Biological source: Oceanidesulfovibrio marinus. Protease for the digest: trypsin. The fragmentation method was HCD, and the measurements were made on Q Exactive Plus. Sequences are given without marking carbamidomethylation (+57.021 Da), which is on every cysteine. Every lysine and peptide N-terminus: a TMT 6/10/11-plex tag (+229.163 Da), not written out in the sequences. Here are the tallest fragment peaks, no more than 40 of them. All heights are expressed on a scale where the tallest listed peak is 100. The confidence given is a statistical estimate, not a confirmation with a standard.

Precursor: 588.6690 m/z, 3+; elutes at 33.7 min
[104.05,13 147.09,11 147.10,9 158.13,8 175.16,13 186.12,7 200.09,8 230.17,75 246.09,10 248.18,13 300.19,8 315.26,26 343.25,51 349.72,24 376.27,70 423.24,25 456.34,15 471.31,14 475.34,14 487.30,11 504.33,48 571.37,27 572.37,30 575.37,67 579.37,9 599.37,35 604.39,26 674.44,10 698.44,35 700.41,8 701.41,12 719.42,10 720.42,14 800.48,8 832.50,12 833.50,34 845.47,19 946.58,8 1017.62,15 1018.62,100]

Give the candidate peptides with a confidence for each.
LQQVM[+15.9949]MNVAQK
Match confidence: 0.99

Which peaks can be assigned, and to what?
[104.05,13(immonium M) 147.09,11(none) 147.10,9(none) 158.13,8(none) 175.16,13(none) 186.12,7(none) 200.09,8(none) 230.17,75(tag ion) 246.09,10(int. MN) 248.18,13(none) 300.19,8(none) 315.26,26(a1) 343.25,51(b1) 349.72,24(none) 376.27,70(y1) 423.24,25(none) 456.34,15(none) 471.31,14(b2) 475.34,14(none) 487.30,11(y2-NH3) 504.33,48(y2) 571.37,27(none) 572.37,30(none) 575.37,67(y3) 579.37,9(none) 599.37,35(b3) 604.39,26(none) 674.44,10(y4) 698.44,35(b4) 700.41,8(none) 701.41,12(none) 719.42,10(none) 720.42,14(none) 800.48,8(none) 832.50,12(none) 833.50,34(none) 845.47,19(b5) 946.58,8(none) 1017.62,15(none) 1018.62,100(none)]

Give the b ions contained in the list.
b1, b2, b3, b4 and b5.